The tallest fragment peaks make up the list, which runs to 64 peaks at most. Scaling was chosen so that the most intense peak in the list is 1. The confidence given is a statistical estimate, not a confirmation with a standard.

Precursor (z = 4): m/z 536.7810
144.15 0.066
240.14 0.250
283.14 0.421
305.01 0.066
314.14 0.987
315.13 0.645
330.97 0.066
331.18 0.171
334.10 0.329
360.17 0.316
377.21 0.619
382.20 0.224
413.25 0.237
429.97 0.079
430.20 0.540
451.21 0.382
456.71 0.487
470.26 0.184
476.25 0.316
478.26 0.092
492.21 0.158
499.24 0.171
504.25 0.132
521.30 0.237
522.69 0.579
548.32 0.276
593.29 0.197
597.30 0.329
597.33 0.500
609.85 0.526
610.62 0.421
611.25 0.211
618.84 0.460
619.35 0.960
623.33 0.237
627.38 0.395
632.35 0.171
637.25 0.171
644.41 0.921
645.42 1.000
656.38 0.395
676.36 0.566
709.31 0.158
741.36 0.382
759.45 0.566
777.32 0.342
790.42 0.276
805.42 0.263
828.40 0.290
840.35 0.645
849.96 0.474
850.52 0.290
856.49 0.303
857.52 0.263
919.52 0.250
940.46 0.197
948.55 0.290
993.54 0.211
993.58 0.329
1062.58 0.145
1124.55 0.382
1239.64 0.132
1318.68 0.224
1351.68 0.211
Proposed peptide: GAYGTVIMDSRHPDTLLAAR
Confidence: 90%
Next best: n/a
Modified residues: none
Chemical formula: C92H150N28O29S
Calculated mass: 2143.0844 Da
Error: +4.9 ppm
Matched intensity: 17%
Bonds covered: 6 of 19
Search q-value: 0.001
Order taken from the database: G1-M8, S10-R11, T15-R20
Matched peaks:
413.25: y4-NH3+
618.84: y11++
627.38: y6-NH3+
644.41: y6+
676.36: y12++
759.45: y7+
856.49: y8+
993.54: y9+

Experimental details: The protease used was trypsin.